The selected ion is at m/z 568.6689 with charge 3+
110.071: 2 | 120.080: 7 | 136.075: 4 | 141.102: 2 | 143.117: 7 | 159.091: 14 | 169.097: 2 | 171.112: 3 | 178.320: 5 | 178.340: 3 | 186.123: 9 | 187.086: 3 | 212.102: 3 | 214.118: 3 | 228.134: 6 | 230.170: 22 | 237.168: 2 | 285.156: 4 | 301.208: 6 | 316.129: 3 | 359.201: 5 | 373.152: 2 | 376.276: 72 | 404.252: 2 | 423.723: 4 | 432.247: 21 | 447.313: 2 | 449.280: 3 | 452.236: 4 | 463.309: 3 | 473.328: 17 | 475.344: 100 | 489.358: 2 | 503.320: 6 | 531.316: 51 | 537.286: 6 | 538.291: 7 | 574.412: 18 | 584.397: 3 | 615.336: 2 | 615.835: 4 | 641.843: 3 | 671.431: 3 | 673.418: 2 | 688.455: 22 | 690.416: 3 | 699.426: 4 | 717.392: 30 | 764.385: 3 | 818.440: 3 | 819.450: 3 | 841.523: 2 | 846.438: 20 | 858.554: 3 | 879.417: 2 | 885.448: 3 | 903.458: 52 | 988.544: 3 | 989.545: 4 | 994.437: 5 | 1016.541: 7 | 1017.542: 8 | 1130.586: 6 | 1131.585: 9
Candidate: (+229.16)-AMVWEGLNVVK(+229.16), 0.99
Modified residues: a TMT 6/10/11-plex tag on the N-terminus and a TMT 6/10/11-plex tag on K11
Elemental formula: C73[13C]8H132N16[15N]2O19S
Intensity explained: 80%
Bonds covered: 10 of 10
Order not shown by the fragments: none
Annotated peaks: int GL-CO at 143.117 | immonium W at 159.091 | int GL at 171.112 | int NV-CO at 186.123 | int NV at 214.118 | int LN at 228.134 | intact tag at 230.170 | int GLN at 285.156 | b1 at 301.208 | int WE at 316.129 | int WEG at 373.152 | y1 at 376.276 | a2 at 404.252 | b2 at 432.247 | y2 at 475.344 | a3 at 503.320 | b3 at 531.316 | y3 at 574.412 | y4-NH3 at 671.431 | y4 at 688.455 | b4 at 717.392 | a5 at 818.440 | b5 at 846.438 | y6 at 858.554 | b6-H2O at 885.448 | b6 at 903.458 | a7 at 988.544 | a7 iso1 at 989.545 | b7 at 1016.541 | b7 iso1 at 1017.542 | b8 at 1130.586

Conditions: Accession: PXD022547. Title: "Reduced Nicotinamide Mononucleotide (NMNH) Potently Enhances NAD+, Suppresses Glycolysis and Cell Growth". The sample was prepared from Homo sapiens. The sample: material: cultured cells. Enzymatic digestion was performed using trypsin. Precursors were fragmented using HCD; instrument: Orbitrap Fusion Lumos.